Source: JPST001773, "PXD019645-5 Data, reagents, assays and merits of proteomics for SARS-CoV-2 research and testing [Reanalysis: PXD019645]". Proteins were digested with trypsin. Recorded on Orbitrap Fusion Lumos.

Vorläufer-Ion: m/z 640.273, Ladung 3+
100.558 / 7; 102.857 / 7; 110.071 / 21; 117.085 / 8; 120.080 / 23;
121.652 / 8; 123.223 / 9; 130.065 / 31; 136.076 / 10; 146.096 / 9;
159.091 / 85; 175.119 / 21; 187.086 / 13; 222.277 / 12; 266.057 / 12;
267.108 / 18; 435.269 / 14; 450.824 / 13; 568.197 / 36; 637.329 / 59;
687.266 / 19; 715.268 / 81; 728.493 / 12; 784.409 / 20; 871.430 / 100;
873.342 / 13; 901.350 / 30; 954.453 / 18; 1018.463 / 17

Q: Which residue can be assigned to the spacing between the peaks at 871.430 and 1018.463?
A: Gap 147.033: methionine (M) with oxidation, residue mass 147.035.

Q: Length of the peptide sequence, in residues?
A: 15 residues in total.

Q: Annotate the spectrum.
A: 175.119 = y1 +R | 435.269 = y3 +FL | 637.329 = y5 +SD | 784.409 = y6 +F | 871.430 = y7 +S | 1018.463 = y8 +M(ox) | 267.108 = b2 +HE | 568.197 = b5 +DGE | 715.268 = b6 +F | 901.350 = b7 +W | 110.071 = imm H | 120.080 = imm F | 159.091 = imm W

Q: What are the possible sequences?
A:
* HEDGEFWM(ox)SFSDFLR	0.99

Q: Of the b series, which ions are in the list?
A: b2, b5, b6 and b7.

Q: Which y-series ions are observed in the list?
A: y1, y3, y5, y6, y7 and y8.